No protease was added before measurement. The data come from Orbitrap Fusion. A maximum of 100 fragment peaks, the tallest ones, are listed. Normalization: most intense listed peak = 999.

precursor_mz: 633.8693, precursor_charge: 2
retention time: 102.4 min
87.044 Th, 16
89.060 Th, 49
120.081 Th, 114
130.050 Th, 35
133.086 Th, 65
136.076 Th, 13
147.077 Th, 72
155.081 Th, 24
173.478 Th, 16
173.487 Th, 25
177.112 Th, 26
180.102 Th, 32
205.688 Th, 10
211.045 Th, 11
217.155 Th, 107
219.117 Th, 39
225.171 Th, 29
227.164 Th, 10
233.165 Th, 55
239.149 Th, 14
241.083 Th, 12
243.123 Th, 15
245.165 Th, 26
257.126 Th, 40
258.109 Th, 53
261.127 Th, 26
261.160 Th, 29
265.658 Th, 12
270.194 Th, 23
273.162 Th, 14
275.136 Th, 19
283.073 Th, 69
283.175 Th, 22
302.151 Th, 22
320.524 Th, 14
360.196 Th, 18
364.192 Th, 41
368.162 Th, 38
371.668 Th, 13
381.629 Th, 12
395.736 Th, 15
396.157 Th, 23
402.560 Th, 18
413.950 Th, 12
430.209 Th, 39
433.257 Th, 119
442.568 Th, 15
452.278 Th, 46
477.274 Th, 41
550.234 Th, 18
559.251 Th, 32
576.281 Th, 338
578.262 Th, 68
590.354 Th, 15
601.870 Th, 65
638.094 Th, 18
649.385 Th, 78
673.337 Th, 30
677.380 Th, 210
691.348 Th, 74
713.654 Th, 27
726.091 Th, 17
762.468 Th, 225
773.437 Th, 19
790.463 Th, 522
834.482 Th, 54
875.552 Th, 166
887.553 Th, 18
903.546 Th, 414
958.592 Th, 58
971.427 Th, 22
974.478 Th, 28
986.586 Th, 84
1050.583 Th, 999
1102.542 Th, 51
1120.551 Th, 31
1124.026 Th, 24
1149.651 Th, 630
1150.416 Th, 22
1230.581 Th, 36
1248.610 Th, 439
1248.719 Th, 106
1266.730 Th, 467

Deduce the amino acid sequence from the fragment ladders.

The neutral mass of the precursor (m/z 633.8693, 2+) is 1265.724 Da.

Reading from the C-terminal end, the y series starts at water plus a proton (19.018):
y2 217.155: +198.137 = maybe V + V
y3 364.192: +147.037 = M(+15.99)
y4 477.274: +113.082 = L/I
y5 590.354: +113.080 = L/I
y7 834.482: +244.128 = a gap consistent with F + P, or L/I + M
Delta mass, final y ion to intact peptide (MH+): 432.25 = residues not identified by this step

b ions in order from the N-terminus, measured from a proton (1.007):
b2 270.194: +269.187 = a gap consistent with L/I + R
b3 433.257: +163.063 = Y
b5 677.380: +244.123 = a gap consistent with F + P, or L/I + M
b6 790.463: +113.083 = L/I
b7 903.546: +113.083 = L/I
b8 1050.583: +147.037 = M(+15.99)
b9 1149.651: +99.068 = V
(MH+ - H2O) less the final b ion: 99.07 = V

So far the sequence reads [269.187 Da]Y[244.123 Da]LLM(+15.99)VV, with masses in place of the unread parts. Mass does not tell L from I, so L stands for either.

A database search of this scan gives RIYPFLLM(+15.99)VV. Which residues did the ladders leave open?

269.187 = RI (calculated 269.185)
244.123 = PF (calculated 244.121)
Peptide mass: 1265.721 Da (calculated).

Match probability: 99%
Peaks accounted for: 120.081 [immonium F]; 136.076 [immonium Y]; 217.155 [y2]; 233.165 [int FL-CO]; 261.127 [int LM(+15.99)]; 261.160 [int FL]; 270.194 [b2]; 360.196 [int LM(+15.99)V]; 364.192 [y3]; 395.736 [b6 2+]; 433.257 [b3]; 452.278 [b7 2+]; 477.274 [y4]; 590.354 [y5]; 601.870 [p-CH4SO 2+]; 649.385 [a5]; 677.380 [b5]; 762.468 [a6]; 773.437 [b6-NH3]; 790.463 [b6]; 834.482 [y7]; 875.552 [a7]; 903.546 [b7]; 986.586 [b8-CH4SO]; 1050.583 [b8]; 1149.651 [b9]; 1266.730 [p]